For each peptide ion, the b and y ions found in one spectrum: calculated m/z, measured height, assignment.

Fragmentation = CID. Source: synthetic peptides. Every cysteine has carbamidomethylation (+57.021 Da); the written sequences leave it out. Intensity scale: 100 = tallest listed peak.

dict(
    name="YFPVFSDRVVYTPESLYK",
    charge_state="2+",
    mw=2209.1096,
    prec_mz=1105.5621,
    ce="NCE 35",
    m_z=[310.176,423.260,507.260,510.292,639.335,654.329,677.872,687.348,735.385,736.388,737.872,741.361,778.901,786.398,837.435,852.436,856.388,894.436,901.970,950.496,1000.499,1012.489,1024.030,1032.509,1111.557,1198.635,1210.625,1354.737,1373.689,1469.763,1474.737,1556.796,1700.832,1703.864,1787.864,1802.932,1899.985,1900.948],
    ab=[2,3,2,20,1,2,5,1,1,50,27,1,2,2,26,6,3,1,5,100,23,8,6,3,3,3,31,22,33,2,52,5,12,6,3,1,3,16],
    ion=["y2+","y3+","b4+","y4+","y5+","b5+","y11++","b11++","y12++","y6+","b12++","b6+","y13++","b13++","y7+","y14++","b7+","b15++","y15++","y16++","y8+","b8+","y17++","b17++","b9+","y10+","b10+","y11+","b11+","y12+","b12+","y13+","b14+","y14+","b15+","y15+","y16+","b16+"]
)

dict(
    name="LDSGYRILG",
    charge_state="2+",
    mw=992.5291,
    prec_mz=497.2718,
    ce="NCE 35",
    m_z=[189.123,229.118,229.658,302.207,311.190,316.150,339.700,373.172,383.216,403.214,440.730,458.309,459.756,536.235,621.372,678.393,692.336,765.425,805.420,880.452],
    ab=[7,23,2,2,1,4,1,2,10,11,3,13,100,4,12,14,9,60,26,7],
    ion=["y2+","b2+","y4++","y3+","y5++","b3+","y6++","b4+","y7++","b7++","y8++","y4+","b8++","b5+","y5+","y6+","b6+","y7+","b7+","y8+"]
)

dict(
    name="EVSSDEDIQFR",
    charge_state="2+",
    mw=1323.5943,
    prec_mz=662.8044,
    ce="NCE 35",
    m_z=[229.118,316.150,322.187,339.682,403.182,404.203,450.246,461.717,505.233,518.209,548.749,563.330,598.283,647.252,678.357,762.279,807.400,875.363,922.427,1003.421,1009.458,1096.491,1150.490],
    ab=[8,2,44,1,2,2,100,3,6,5,58,33,10,14,48,9,41,13,36,7,19,64,4],
    ion=["b2+","b3+","y2+","y5++","b4+","y6++","y3+","y7++","y8++","b5+","y9++","y4+","y10++","b6+","y5+","b7+","y6+","b8+","y7+","b9+","y8+","y9+","b10+"]
)